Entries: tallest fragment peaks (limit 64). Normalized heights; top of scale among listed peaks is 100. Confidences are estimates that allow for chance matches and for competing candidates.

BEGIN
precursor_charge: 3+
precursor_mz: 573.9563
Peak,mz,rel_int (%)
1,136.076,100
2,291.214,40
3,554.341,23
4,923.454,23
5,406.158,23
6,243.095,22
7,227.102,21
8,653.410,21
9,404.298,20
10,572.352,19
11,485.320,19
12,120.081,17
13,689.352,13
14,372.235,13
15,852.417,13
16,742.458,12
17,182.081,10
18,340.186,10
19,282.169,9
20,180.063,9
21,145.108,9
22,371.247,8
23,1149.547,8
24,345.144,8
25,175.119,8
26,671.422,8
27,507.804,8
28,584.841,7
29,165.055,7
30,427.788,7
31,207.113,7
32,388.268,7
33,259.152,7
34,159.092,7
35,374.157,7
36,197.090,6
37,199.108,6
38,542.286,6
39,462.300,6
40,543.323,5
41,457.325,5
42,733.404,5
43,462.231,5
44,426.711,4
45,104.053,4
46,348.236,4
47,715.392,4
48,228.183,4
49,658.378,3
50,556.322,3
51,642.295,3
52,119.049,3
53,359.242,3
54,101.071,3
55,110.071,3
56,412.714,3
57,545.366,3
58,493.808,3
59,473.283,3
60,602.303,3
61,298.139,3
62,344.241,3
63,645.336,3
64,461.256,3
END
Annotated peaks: Imm-H 110.071; Imm-F 120.081; Imm-Y 136.076; cleaved tag 145.108; y1 182.081; b1 282.169; internal APE 298.139; internal PEL 340.186; y2 345.144; b5^2 426.711; b6^2 462.231; b3 542.286; internal PYFYA 642.295; b4 689.352; b5 852.417; b6 923.454; b8 1149.547
Potential peptides:
1. [+144.1021]-HPYFYAPELLYY (confidence 0.99)
Mods: an iTRAQ 4-plex tag on the N-terminus | Molecular formula: C85[13C]3H114N15[15N]O20 | Error: +0.3 ppm | Explained intensity: 37% | Bonds covered: 8 of 11 | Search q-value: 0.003 | Precursor neutral mass: 1718.847 Da | Peptide ends: one end was not made by the enzyme | Stretches of unproven order: P2-Y3, P7-E8

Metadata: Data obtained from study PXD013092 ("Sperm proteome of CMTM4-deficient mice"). The sample was obtained from Mus musculus. Protein cleavage by trypsin. Data were collected on Q Exactive.